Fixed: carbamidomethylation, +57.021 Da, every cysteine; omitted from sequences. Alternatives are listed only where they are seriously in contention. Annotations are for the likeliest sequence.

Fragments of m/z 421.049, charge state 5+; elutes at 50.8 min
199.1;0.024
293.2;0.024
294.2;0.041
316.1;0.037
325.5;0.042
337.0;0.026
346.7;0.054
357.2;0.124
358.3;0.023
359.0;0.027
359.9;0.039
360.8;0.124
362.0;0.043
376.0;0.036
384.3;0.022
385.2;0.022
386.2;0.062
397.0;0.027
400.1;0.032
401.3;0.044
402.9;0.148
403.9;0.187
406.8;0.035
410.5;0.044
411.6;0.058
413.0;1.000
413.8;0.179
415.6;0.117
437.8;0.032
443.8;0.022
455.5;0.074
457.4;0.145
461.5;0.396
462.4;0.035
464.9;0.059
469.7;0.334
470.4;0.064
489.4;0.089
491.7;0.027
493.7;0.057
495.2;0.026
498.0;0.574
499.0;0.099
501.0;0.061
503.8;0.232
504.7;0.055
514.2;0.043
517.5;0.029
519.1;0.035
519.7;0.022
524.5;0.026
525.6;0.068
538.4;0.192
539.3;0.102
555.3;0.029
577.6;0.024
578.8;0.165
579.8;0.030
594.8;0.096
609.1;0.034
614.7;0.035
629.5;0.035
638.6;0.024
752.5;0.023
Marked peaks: 357.2 is y_6^2+, 457.4 is y_8^2+, 578.8 is y_10^2+, 461.5 is y_12^3+, 360.8 is b_6^2+, 538.4 is b_9^2+, 594.8 is b_10^2+
Assignment: LLSIRHPEELSLLRAPEK (confidence 95%)
Modified residues: none
Chemical formula: C94H161N27O27
Intensity explained: 21%
Stretches of unproven order: L1-H6, P7-E8, S11-L12, L13-K18

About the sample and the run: Digestion: trypsin. Frag. method: CID. Fragments were measured at unit resolution, so match them within 0.5 m/z.